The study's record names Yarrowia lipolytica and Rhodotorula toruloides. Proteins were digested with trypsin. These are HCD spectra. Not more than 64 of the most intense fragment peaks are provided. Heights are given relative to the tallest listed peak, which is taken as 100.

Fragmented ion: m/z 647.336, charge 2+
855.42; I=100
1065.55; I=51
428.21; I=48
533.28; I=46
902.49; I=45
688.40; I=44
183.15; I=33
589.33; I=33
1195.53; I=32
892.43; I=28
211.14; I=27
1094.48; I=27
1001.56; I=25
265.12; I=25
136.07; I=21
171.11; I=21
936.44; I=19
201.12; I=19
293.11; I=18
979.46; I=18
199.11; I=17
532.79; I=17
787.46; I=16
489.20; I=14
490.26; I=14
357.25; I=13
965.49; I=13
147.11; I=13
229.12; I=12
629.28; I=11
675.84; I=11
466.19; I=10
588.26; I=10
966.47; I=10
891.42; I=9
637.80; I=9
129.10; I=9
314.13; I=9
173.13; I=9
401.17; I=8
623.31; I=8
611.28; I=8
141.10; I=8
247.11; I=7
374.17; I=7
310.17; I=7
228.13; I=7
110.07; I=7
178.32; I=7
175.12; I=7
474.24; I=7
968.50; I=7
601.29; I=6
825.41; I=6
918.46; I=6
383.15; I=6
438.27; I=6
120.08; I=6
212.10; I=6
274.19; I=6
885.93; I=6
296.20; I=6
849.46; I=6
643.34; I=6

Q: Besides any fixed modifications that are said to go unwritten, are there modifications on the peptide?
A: No, there is none to report.

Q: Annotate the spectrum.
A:
136.07 → imm Y
175.12 → y1+
265.12 → a2+
274.19 → y2+
293.11 → b2+
374.17 → b3-H2O+
489.20 → b4-H2O+
490.26 → y4+
588.26 → b5-H2O+
589.33 → y5+
688.40 → y6+
787.46 → y7+
902.49 → y8+
1001.56 → y9+

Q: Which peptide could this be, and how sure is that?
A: EYVDVVVSEVR
Chance of being right: 0.99
Close rivals: -